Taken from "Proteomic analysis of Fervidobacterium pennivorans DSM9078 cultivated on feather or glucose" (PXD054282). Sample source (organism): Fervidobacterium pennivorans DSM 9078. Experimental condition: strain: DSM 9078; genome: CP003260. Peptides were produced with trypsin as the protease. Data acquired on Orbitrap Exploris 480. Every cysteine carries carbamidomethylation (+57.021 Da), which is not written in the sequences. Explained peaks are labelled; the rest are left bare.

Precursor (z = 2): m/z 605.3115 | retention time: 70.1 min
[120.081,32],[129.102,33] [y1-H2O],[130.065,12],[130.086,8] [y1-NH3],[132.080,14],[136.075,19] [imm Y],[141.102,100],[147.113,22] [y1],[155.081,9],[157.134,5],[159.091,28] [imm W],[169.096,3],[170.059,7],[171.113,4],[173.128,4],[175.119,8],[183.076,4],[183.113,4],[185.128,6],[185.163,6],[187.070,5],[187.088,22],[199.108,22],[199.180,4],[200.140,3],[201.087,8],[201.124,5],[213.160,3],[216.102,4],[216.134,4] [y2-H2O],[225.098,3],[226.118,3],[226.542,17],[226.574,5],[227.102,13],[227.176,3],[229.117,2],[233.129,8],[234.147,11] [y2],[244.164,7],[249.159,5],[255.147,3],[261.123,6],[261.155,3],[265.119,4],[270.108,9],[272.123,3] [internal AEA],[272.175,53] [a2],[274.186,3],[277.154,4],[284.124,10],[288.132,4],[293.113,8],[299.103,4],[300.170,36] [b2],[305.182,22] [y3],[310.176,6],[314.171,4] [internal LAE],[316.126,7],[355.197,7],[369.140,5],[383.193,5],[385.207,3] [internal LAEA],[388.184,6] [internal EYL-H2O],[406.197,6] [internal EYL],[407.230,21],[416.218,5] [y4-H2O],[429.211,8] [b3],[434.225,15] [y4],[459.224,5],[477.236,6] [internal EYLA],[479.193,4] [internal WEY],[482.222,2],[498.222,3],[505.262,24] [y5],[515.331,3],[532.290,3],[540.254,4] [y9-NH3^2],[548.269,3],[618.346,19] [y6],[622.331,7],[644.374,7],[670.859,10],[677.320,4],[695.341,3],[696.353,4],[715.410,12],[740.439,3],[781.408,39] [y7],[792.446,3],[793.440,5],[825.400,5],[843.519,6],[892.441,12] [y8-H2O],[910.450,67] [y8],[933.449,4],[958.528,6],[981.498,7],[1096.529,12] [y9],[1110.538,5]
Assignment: LWEYLAEASK
Confidence in the match: 0.99
PTMs: none
Molecular formula: C57H84N12O17
Share of listed intensity explained: 45%
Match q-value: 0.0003
Organism: Fervidobacterium pennivorans